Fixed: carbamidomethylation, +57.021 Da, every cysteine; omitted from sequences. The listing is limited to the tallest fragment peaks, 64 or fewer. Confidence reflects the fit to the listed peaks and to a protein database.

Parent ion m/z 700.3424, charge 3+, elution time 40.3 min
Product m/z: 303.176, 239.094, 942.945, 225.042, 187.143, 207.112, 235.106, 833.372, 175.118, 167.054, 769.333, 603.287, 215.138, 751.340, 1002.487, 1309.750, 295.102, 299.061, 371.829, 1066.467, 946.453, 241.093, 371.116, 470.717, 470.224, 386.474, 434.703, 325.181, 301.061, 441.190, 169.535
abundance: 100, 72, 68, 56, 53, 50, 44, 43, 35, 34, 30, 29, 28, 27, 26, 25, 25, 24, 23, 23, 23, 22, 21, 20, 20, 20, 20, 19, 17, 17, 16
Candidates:
#1 LTPERPCEVAITEQGDQR [90%]
Modified residues: only the fixed ones; Theoretical neutral mass: 2098.0113 Da; Precursor error: -2.8 ppm; Matched intensity: 37%; Bonds covered: 6 of 17; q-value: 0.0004; Taxon: Nitrospira moscoviensis
Interpreted peaks:
- y1, 175.12
- a2, 187.14
- b2, 215.14
- y2, 303.18
- y5, 603.29
- y7, 833.37
- y16++, 942.95
- y8, 946.45

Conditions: The sample under study is from Nitrospira moscoviensis. Enzymatic digestion was performed using trypsin. MS instrument: Q Exactive.